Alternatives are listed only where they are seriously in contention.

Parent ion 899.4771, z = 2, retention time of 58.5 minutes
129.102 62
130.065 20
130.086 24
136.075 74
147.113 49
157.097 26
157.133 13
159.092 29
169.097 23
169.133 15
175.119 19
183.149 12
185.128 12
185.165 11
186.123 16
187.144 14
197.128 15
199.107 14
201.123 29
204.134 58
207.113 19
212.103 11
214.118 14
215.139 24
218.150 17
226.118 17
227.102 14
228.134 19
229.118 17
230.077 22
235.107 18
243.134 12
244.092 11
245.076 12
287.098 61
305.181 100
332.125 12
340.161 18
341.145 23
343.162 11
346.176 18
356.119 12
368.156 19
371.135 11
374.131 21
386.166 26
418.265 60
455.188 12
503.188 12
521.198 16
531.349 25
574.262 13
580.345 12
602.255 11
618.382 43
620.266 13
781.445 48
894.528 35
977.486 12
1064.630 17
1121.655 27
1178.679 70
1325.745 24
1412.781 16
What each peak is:
129.102 → a2
130.086 → y1-NH3
136.075 → imm Y
147.113 → y1
157.097 → b2
186.123 → a3
187.144 → int LT-CO
197.128 → int LT-H2O
201.123 → int SL
204.134 → y2
207.113 → int SF-CO
214.118 → b3
215.139 → int LT
228.134 → int GGL
230.077 → int GGD
235.107 → int SF
287.098 → int GGGD
305.181 → y3
368.156 → b5-H2O
386.166 → b5
418.265 → y4
455.188 → b6-H2O
531.349 → y5
602.255 → b7-H2O
618.382 → y6
620.266 → b7
781.445 → y7
894.528 → y8
1064.630 → y10
1121.655 → y11
1178.679 → y12
1325.745 → y13
1412.781 → y14
Sequence: VGGGDSFGGGLIYSLLTGK, 0.99
Mods: none; Formula: C81H128N20O26; Matched intensity: 70%

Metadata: Protease for the digest: trypsin. Mass spectrometer Q Exactive, fragmentation HCD.